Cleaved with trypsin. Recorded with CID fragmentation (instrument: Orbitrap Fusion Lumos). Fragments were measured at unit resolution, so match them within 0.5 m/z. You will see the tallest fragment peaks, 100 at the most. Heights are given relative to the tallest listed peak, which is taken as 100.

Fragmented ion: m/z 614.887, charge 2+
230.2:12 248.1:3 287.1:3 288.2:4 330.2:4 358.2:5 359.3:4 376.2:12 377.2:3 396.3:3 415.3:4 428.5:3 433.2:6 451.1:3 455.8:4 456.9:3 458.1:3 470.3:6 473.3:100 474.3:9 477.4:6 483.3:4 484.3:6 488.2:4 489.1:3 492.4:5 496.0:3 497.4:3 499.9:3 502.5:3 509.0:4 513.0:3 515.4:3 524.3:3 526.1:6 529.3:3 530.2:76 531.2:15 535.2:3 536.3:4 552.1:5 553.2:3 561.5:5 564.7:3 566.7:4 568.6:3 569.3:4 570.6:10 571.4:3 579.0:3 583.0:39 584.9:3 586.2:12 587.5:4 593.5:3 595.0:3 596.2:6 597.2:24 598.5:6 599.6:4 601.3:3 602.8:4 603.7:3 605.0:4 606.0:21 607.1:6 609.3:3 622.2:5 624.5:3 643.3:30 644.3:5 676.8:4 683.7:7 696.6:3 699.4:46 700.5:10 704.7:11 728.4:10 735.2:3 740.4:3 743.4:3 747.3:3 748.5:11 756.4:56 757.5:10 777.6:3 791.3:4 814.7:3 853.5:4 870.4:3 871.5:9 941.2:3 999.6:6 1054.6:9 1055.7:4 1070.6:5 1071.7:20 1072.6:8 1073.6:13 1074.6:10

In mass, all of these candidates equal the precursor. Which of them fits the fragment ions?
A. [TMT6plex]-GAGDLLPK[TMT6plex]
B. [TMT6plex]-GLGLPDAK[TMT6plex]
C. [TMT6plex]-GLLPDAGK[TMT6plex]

It is A, [TMT6plex]-GAGDLLPK[TMT6plex].

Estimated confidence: high, 99%
Identified fragments: 473.3: y2; 530.2: b4; 756.4: b6; 699.4: y4; 643.3: b5; 606.0: precursor-H2O(2+); 531.2: b4 13C; 586.2: y3; 376.2: y1; 700.5: y4 13C; 757.5: b6 13C; 728.4: a6; 474.3: y2 13C; 871.5: y6; 644.3: b5 13C; 330.2: a2; 415.3: b3; 287.1: b1; 377.2: y1 13C